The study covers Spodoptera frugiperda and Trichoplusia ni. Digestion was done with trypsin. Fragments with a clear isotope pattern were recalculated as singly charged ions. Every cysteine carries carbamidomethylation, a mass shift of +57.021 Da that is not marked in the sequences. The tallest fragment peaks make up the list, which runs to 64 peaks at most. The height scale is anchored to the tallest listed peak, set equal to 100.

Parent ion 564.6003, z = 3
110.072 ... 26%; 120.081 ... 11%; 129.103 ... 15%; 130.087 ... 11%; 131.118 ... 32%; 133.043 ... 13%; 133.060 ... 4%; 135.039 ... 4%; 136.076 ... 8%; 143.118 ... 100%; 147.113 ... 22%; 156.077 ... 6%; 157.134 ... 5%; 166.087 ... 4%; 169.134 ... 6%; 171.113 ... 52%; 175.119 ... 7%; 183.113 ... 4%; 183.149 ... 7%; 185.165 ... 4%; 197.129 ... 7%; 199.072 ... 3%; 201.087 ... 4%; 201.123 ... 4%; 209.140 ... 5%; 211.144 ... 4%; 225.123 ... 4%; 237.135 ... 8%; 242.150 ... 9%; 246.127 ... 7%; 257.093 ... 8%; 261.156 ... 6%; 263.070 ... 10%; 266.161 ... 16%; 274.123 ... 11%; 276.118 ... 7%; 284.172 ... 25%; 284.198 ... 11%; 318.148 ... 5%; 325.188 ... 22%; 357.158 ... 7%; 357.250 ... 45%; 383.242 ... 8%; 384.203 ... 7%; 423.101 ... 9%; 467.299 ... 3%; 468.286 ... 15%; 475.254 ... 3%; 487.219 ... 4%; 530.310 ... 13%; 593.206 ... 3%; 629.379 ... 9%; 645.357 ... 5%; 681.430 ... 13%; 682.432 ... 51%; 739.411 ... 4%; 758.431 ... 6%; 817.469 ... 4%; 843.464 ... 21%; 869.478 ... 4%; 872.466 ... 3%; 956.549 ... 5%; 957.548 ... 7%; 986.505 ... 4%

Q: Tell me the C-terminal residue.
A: Lysine, symbol K.

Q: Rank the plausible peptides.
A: {"AVM[Oxidation]DCLNNEVFVHK": "very high, 99%"}

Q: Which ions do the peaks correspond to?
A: a2 at 143.118; b2 at 171.113; immonium H at 110.072; y2 at 284.172; y1 at 147.113; y2-H2O at 266.161; y1-H2O at 129.103; y4 at 530.310; immonium C(cam) at 133.043; y1-NH3 at 130.087; immonium F at 120.081; internal M[Oxidation]DC at 423.101; y5 at 629.379; y3 at 383.242; internal FVH at 384.203; b3 at 318.148; y8 at 986.505; b5 at 593.206; internal EVFV at 475.254; y7 at 872.466

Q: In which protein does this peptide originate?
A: SFRICE_004902 (SFRICE_004902, A0A2H1V518, Spodoptera frugiperda), residues 1012 to 1025 (shared; other genes: 1).

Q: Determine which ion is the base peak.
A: Peak m/z 143.118 -> a2: the first 2 residues (AV), charge 1+, minus CO.